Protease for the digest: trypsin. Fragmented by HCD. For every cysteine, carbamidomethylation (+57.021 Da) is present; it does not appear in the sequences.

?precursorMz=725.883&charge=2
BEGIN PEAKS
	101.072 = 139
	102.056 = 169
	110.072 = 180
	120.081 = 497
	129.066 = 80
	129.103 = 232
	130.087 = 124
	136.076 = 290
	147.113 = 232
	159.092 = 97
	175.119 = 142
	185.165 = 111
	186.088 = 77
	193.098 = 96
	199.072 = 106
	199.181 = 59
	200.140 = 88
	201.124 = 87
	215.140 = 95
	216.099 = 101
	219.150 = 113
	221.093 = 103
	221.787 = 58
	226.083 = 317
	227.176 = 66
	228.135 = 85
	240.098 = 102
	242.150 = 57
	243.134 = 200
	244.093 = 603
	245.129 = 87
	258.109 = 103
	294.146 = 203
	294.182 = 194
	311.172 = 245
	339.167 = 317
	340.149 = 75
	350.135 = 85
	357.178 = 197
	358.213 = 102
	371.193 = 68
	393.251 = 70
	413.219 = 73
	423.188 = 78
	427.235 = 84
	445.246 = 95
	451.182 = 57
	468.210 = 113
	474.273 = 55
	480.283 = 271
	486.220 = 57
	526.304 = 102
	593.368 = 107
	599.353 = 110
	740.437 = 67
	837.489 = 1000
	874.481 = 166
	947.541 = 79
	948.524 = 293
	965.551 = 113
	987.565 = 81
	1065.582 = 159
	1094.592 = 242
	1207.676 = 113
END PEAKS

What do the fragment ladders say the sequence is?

Given a precursor m/z of 725.883 and a charge of 2+, the neutral mass equals 1449.751 Da.

y series, read from the C-terminus, starting from water plus a proton (19.018):
y1 147.113: +128.095 = K
y2 294.182: +147.069 = F
y3 393.251: +99.069 = V
y4 480.283: +87.032 = S
y5 593.368: +113.085 = L/I
y6 740.437: +147.069 = F
y7 837.489: +97.052 = P
y8 965.551: +128.062 = Q
y9 1094.592: +129.041 = E
y10 1207.676: +113.084 = L/I
How far from the last y ion to MH+? 243.08 = a gap (could be D + Q, or E + N, or G + W, in either order)

b ladder, read from the N-terminal end, beginning with a proton (1.007):
b2 244.093: +243.086 = a gap (could be D + Q, or E + N, or G + W, in either order)
b3 357.178: +113.085 = L/I
b4 486.220: +129.042 = E

Partial sequence: [243.086 Da]LEQPFLSVFK. L stands for leucine or isoleucine, which have the same mass.

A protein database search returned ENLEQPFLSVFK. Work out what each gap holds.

EN accounts for the 243.086 gap (calc. 243.086).
Whole peptide: calculated 1449.750 Da, measured 1449.751.

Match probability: 0.99
Interpreted peaks: y7+ 837.489, b2+ 244.093, imm F 120.081, b2-H2O+ 226.083, b3-H2O+ 339.167, y8-NH3+ 948.524, y4+ 480.283, y9+ 1094.592, y1+ 147.113, y1-H2O+ 129.103, internal LE 243.134, b3+ 357.178, y2+ 294.182, a1+ 102.056, imm Q 101.072, y1-NH3+ 130.087, y10+ 1207.676, b4-H2O+ 468.210, y8+ 965.551, y5+ 593.368, internal EQ 258.109, internal EQ-H2O 240.098, internal PFL 358.213, a2+ 216.099, internal LE-CO 215.140, internal PFLS 445.246, internal NL-CO 200.140, internal PF 245.129, internal LS 201.124, internal NL 228.135, y8-H2O+ 947.541, b3-NH3+ 340.149, y3+ 393.251, internal LEQ 371.193, y6+ 740.437, b4+ 486.220, y8-H2O++ 474.273